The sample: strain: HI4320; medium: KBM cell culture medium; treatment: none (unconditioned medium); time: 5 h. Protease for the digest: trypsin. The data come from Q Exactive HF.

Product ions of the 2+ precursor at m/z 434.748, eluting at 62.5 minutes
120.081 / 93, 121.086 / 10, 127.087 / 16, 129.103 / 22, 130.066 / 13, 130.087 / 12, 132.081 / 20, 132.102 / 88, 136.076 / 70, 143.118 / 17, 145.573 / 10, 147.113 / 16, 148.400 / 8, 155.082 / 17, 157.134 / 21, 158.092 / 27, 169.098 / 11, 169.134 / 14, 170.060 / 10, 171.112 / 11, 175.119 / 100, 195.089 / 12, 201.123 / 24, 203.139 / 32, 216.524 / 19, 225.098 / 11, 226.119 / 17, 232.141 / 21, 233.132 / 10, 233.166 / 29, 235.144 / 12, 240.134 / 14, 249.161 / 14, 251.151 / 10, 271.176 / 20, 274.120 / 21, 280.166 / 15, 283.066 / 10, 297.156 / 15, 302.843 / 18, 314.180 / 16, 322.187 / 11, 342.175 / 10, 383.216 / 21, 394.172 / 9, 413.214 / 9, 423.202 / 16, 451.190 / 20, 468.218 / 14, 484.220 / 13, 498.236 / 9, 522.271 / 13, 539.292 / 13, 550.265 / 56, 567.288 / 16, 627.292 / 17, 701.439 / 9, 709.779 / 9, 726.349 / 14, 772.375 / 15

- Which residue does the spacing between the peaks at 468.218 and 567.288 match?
  The interval measures 99.070 and matches valine (V), residue mass 99.068.

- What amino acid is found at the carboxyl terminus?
  L/I = leucine or isoleucine.

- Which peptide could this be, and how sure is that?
  GPAAGNVVAL
Match confidence: high
Competing matches: none found

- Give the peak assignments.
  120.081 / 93 unassigned, 121.086 / 10 unassigned, 127.087 / 16 a2, 129.103 / 22 unassigned, 130.066 / 13 unassigned, 130.087 / 12 unassigned, 132.081 / 20 unassigned, 132.102 / 88 y1, 136.076 / 70 unassigned, 143.118 / 17 unassigned, 145.573 / 10 unassigned, 147.113 / 16 unassigned, 148.400 / 8 unassigned, 155.082 / 17 b2, 157.134 / 21 unassigned, 158.092 / 27 unassigned, 169.098 / 11 unassigned, 169.134 / 14 unassigned, 170.060 / 10 unassigned, 171.112 / 11 unassigned, 175.119 / 100 unassigned, 195.089 / 12 unassigned, 201.123 / 24 unassigned, 203.139 / 32 y2, 216.524 / 19 unassigned, 225.098 / 11 unassigned, 226.119 / 17 b3, 232.141 / 21 unassigned, 233.132 / 10 unassigned, 233.166 / 29 unassigned, 235.144 / 12 unassigned, 240.134 / 14 int(PAA), 249.161 / 14 unassigned, 251.151 / 10 unassigned, 271.176 / 20 unassigned, 274.120 / 21 unassigned, 280.166 / 15 unassigned, 283.066 / 10 unassigned, 297.156 / 15 b4, 302.843 / 18 unassigned, 314.180 / 16 unassigned, 322.187 / 11 unassigned, 342.175 / 10 int(AGNV), 383.216 / 21 unassigned, 394.172 / 9 unassigned, 413.214 / 9 unassigned, 423.202 / 16 unassigned, 451.190 / 20 b6-NH3, 468.218 / 14 b6, 484.220 / 13 unassigned, 498.236 / 9 unassigned, 522.271 / 13 unassigned, 539.292 / 13 a7, 550.265 / 56 b7-NH3, 567.288 / 16 b7, 627.292 / 17 unassigned, 701.439 / 9 unassigned, 709.779 / 9 unassigned, 726.349 / 14 unassigned, 772.375 / 15 unassigned

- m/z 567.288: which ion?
  m/z 567.288: b7, the first 7 residues (GPAAGNV), charge 1+.

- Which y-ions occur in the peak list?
  y1 and y2.

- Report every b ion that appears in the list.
  b2, b3, b4, b6 and b7.